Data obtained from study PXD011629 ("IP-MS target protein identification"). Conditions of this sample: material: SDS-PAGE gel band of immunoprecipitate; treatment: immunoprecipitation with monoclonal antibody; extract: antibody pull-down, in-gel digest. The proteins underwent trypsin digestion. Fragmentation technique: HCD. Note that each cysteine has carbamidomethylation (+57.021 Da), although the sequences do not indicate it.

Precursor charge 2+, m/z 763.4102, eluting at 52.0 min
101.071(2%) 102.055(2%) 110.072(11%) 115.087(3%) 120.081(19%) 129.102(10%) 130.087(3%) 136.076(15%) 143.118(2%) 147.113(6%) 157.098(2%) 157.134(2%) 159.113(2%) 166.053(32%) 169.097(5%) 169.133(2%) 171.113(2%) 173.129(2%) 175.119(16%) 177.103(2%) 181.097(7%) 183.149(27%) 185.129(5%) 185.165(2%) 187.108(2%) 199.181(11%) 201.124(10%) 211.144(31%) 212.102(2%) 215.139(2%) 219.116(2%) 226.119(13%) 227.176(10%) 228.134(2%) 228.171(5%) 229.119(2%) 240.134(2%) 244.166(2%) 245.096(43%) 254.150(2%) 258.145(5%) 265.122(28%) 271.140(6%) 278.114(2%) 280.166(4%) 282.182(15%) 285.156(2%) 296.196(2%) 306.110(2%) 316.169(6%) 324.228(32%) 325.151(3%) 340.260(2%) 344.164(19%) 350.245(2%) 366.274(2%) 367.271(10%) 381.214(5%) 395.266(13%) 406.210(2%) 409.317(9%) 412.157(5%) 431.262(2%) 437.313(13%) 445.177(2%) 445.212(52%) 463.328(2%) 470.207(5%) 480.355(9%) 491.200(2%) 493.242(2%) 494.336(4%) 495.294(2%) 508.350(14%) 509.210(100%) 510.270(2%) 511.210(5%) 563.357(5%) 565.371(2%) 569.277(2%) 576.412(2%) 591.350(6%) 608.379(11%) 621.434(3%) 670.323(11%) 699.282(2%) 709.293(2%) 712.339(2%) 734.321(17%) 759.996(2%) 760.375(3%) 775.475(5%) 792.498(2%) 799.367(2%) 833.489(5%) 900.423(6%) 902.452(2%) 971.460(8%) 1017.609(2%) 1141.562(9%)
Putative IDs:
#1 LAPLLLGNPQPM(+15.99)VM(+15.99) | near certain
Mods: oxidation on M12 and oxidation on M14
Monoisotopic mass: 1524.8044 Da
Mass error: +0.9 ppm
Backbone bonds with an ion: 10 of 13
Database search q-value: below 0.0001
Protein match: Anaphase-promoting complex subunit 1 (ANAPC1, Q9H1A4)
Location: 1931-1944
Protein's organism: Homo sapiens
Precursor neutral mass: 1524.806 Da
Peaks accounted for:
101.071	Imm-Q
102.055	y1-CH4SO
157.134	a2
166.053	y1
185.129	b2
201.124	y2-CH4SO
265.122	y2
282.182	b3
285.156	int. LGN
324.228	int. PLL
340.260	int. LLL
344.164	int. PM(+15.99)V
367.271	a4
395.266	b4
412.157	y3
437.313	int. PLLL
445.212	y4-CH4SO
470.207	int. PQPM(+15.99)
480.355	a5
491.200	y4-H2O
494.336	int. PLLLG
508.350	b5
509.210	y4
569.277	int. PQPM(+15.99)V
608.379	int. PLLLGN
621.434	b6
670.323	y6-CH4SO
734.321	y6
775.475	b8-NH3
792.498	b8
1017.609	b10
Probably mixed in: VGNLGLATSFFNER (2+, m/z 762.89): b2 157.098, y1 175.119, b3 271.140, y5 712.339, y7 900.423, y8 971.460, y10 1141.562